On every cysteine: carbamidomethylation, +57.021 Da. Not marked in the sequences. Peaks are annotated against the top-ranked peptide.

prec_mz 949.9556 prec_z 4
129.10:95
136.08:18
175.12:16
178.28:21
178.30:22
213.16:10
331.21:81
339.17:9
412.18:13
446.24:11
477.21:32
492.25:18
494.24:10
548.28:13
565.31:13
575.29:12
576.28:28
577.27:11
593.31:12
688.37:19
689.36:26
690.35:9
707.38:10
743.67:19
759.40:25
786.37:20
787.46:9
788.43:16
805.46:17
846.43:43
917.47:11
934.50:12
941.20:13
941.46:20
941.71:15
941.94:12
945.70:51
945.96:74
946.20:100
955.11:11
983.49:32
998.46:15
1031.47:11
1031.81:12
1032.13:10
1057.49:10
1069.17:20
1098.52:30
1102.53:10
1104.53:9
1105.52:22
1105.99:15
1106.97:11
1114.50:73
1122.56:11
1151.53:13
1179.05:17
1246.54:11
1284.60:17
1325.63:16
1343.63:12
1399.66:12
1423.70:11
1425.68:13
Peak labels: 136.08 imm(Y); 175.12 y(1); 213.16 internal VL; 331.21 y(3); 339.17 b(3)-H2O; 412.18 internal PGEQ; 446.24 y(4); 477.21 b(4)-NH3; 492.25 y(9) 2+; 494.24 b(4); 565.31 a(5); 575.29 y(5); 576.28 b(5)-NH3; 577.27 y(16) 3+; 593.31 b(5); 688.37 y(6); 689.36 b(6)-NH3; 759.40 y(7); 788.43 b(7)-NH3; 805.46 b(7); 846.43 y(8); 917.47 b(8)-NH3; 934.50 b(8); 945.70 parent-NH3 4+; 945.96 parent-NH3 4+ isotope; 946.20 parent-NH3 4+ 2nd isotope; 955.11 y(27) 3+; 983.49 y(9); 1098.52 y(10); 1105.52 b(10)-NH3; 1105.99 y(21)-NH3 2+; 1114.50 y(21) 2+; 1122.56 b(10); 1284.60 y(12); 1325.63 b(12)-NH3; 1423.70 b(13)-H2O
Peptide: QLDHVLVEMGYGVKPGEQSSTEQSVDHSALEDVGR
Match probability: 99%
Could also be: n/a
Elemental formula: C160H254N46O59S
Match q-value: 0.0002
Protein: Tudor domain-containing protein 1 (Tdrd1, Q99MV1)
Position in protein: 430-464
Protein's organism: Mus musculus
Observed mass: 3795.793 Da

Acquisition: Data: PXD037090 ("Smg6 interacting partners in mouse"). Organism: Mus musculus. Sample conditions: material: chromatoid body from testis; genotype: Smg6 germ-cell conditional knockout (Ngn3-Cre); extract: DDX4 immunoprecipitation (chromatoid body isolation). The protease used was trypsin. Instrument: LTQ Orbitrap Elite, HCD.